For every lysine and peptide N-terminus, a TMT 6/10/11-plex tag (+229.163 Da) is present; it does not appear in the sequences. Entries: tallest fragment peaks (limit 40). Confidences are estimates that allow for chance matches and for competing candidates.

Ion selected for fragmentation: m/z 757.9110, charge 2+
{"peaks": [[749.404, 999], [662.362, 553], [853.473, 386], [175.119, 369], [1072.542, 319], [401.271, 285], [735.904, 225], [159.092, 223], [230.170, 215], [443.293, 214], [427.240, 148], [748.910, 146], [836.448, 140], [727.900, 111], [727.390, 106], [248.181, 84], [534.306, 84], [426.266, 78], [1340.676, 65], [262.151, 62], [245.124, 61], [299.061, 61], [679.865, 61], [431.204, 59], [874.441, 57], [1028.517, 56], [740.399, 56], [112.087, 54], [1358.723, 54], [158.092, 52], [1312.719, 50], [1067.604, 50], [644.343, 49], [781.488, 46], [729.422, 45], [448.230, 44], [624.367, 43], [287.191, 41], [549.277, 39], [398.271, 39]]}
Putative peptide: GRPTPDITWSR
Match confidence: 0.99
Chemical formula: C64[13C]4H108N19[15N]O19 | Calculated mass: 1513.8204 Da | Intensity explained: 76% | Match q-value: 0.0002 | Source protein: Titin (TTN, A0A5F5PKC5) | Location: 24940-24950 | Order not shown by the fragments: P3-T4, P5-D6
Matched peaks: 749.404 (prec-NH3^2+), 662.362 (y5), 853.473 (b6), 175.119 (y1), 1072.542 (y9), 159.092 (W immonium), 230.170 (whole tag), 443.293 (b2), 427.240 (b6^2+), 748.910 (prec-H2O^2+), 836.448 (b6-NH3), 534.306 (b8^2+), 426.266 (b2-NH3), 262.151 (y2), 245.124 (y2-NH3), 431.204 (y3-NH3), 874.441 (y7), 112.087 (R-NH3 immonium), 158.092 (y1-NH3), 1067.604 (b8), 448.230 (y3), 624.367 (b4-NH3), 287.191 (b1), 549.277 (y4)

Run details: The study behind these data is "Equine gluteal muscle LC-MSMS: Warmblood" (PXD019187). Species: Equus caballus. Experimental condition: strain: Warmblood; material: gluteus medius muscle; mixed groups: myofibrillar myopathy and control horses in one TMT10 set; extract: RIPA buffer protein extract, tryptic peptides. Digestion enzyme: trypsin. Run on Q Exactive HF.